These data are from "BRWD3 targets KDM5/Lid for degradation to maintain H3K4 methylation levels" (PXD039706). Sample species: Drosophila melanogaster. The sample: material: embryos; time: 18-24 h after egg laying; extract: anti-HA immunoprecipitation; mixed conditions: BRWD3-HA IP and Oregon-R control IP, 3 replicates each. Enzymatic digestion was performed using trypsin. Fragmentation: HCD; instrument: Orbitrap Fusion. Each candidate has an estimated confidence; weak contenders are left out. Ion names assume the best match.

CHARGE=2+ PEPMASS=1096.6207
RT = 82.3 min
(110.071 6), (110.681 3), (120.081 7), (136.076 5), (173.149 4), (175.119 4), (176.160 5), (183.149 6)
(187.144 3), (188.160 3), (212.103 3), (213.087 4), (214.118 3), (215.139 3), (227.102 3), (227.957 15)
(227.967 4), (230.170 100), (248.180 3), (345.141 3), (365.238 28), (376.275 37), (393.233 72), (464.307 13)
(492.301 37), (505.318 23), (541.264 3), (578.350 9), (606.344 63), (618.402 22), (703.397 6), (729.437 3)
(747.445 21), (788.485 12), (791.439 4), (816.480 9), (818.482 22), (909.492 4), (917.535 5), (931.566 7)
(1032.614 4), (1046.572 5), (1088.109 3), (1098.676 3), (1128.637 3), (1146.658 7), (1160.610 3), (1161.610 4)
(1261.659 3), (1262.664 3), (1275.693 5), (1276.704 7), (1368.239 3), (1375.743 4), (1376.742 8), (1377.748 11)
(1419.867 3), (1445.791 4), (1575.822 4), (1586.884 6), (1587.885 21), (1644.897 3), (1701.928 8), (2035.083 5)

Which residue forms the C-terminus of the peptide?
It is lysine (K).

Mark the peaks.
y1: 376.275
y2: 505.318
y3: 618.402
y4: 747.445
y5: 818.482
y6: 931.566
y7: 1032.614
y8: 1146.658
y9: 1275.693
y10: 1376.742
y12: 1586.884
b1: 393.233
b2: 492.301
b3: 606.344
b4: 703.397
b5: 816.480
b6: 917.535
b7: 1046.572
b8: 1160.610
b9: 1261.659
b11: 1445.791
y4-H2O: 729.437
y8-H2O: 1128.637
a1: 365.238
a2: 464.307
a3: 578.350
a5: 788.485
parent-NH3^2+: 1088.109
internal-LT-CO: 187.144
internal-NP: 212.103
internal-VN: 214.118
internal-LT: 215.139
internal-TEN: 345.141
Imm-Y: 136.076
cleaved tag: 230.170
b8 isotope: 1161.610
b9 isotope: 1262.664
y9 isotope: 1276.704
y10 isotope: 1377.748

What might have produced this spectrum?
1) [TMT6plex]-YVNPLTENTLAEIEK[TMT6plex] (0.90)

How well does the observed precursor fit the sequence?
Calc. m/z 1096.6144, error +5.8 ppm.

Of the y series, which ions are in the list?
y1, y2, y3, y4, y5, y6, y7, y8, y9, y10 and y12.

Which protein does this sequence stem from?
Ferrochelatase, mitochondrial (FeCh, Q9V9S8), residues 125 to 139.

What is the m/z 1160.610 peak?
The peak at m/z 1160.610 comes from b8, that is, the first 8 residues (YVNPLTEN), charge 1+.